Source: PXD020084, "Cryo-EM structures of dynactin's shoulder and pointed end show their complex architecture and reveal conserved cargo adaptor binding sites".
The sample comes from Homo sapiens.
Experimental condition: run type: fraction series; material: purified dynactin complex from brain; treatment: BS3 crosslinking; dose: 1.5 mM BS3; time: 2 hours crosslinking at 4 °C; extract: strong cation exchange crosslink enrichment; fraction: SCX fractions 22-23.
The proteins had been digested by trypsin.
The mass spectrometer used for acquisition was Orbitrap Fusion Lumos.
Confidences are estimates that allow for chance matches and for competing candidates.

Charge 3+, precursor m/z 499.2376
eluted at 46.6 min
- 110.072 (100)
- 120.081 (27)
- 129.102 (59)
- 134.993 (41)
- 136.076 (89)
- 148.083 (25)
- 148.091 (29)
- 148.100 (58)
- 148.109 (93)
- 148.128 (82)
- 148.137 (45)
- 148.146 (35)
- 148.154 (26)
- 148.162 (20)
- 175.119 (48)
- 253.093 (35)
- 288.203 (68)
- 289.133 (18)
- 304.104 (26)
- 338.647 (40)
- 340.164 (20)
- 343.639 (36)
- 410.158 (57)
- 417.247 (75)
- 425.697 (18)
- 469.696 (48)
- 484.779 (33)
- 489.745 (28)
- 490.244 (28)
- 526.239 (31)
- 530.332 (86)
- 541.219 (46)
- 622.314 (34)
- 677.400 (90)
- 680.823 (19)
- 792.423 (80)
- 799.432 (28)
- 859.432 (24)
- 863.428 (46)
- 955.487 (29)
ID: HDC[Carbamidomethyl]KYDFIEIR
ID confidence: very high, 99%
Molecular formula: C66H98N18O20S; Calculated mass: 1494.6925 Da; Error: -1.1 ppm; Explained intensity: 50%; Cleavages seen: 8 of 10; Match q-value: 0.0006; Source protein: Neuropilin-2 (NRP2, O60462); Taxon: Homo sapiens; Neutral mass: 1494.691 Da
Interpreted peaks: 110.07 = imm(H) | 120.08 = imm(F) | 136.08 = imm(Y) | 175.12 = y1 | 253.09 = b2 | 288.20 = y2 | 289.13 = int. C[Carbamidomethyl]K | 343.64 = b5-18(2+) | 410.16 = b6(2+) | 417.25 = y3 | 530.33 = y4 | 541.22 = b4 | 622.31 = y9(2+) | 677.40 = y5 | 792.42 = y6 | 955.49 = y7